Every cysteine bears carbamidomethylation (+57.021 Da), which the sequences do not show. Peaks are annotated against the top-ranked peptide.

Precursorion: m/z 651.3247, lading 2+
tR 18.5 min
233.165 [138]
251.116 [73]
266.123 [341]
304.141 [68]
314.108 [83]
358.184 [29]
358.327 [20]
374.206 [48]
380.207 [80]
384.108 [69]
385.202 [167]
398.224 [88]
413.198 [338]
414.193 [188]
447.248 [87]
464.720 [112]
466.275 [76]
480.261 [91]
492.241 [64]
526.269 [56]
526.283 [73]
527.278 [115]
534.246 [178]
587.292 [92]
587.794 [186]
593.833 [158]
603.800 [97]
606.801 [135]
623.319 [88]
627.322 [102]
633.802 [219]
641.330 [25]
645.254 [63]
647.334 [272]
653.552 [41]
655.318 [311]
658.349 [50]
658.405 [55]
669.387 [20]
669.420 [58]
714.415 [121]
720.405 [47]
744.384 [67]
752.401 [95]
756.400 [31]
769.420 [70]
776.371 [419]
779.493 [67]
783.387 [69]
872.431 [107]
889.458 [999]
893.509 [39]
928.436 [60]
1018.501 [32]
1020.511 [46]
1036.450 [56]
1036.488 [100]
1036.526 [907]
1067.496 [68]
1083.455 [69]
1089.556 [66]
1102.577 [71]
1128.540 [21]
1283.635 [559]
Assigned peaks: y4 = 534.246 | y5 = 647.334 | y6 = 776.371 | y7 = 889.458 | y8 = 1036.526 | y9^2 = 587.292 | b3 = 266.123 | b4 = 413.198 | b5 = 526.283 | b6 = 655.318 | b8 = 928.436 | b8^2 = 464.720 | y7-NH3 = 872.431 | y8-H2O = 1018.501 | a4 = 385.202 | a6 = 627.322
Putative IDs:
* GAHFIELCAQR, 99%
Precursor error: +0.2 ppm
Bonds covered: 7 of 10
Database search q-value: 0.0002
Neutral mass: 1300.635 Da
Residues the ladder does not order: G1-A2, A9-R11

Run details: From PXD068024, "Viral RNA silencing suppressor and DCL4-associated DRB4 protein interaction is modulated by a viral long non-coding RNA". Source organism: Nicotiana benthamiana. The sample: material: leaf; treatment: TurboID-EYFP-p14 (bait); extract: streptavidin enrichment of biotinylated proteins; dose: 200 µM biotin; time: 40 h post-infiltration plus 6 h biotin; method: timsTOF Pro 2, DDA. Peptides were generated by digestion with trypsin.